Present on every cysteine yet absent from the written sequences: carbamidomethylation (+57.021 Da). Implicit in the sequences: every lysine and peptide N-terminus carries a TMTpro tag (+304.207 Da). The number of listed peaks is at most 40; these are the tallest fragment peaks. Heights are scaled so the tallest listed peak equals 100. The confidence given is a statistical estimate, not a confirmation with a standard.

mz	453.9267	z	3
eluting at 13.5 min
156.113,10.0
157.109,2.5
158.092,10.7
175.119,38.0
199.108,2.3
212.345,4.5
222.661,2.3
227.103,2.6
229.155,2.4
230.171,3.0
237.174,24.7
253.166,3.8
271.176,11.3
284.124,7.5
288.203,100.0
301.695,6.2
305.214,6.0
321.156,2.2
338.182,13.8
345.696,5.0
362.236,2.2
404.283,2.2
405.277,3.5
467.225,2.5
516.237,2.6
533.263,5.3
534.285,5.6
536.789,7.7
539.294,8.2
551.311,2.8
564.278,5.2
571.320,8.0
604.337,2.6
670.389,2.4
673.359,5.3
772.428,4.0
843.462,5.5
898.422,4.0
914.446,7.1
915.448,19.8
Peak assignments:
175.12  y1 +R
288.20  y2 +L
571.32  y5 +PAD
670.39  y6 +V
362.24  b1 +G
534.29  b3 +GD
345.70  b4²⁺ +R
536.79  b8²⁺
157.11  y1-H2O
158.09  y1-NH3
271.18  y2-NH3
673.36  b4-NH3
772.43  b5-NH3
284.12  int. PAD
305.21  cleaved tag
Ranked matches:
* GGDRVPADLR | more likely than not, 65%
* GGDRVPADIR | less likely, 35%
Leucine and isoleucine cannot be told apart here.
Observed mass: 1358.758 Da

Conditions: The sample material stems from Rattus norvegicus. Sample conditions: material: whole brain. The enzyme used for digestion was trypsin. MS2 spectra: HCD, acquired on Orbitrap Fusion.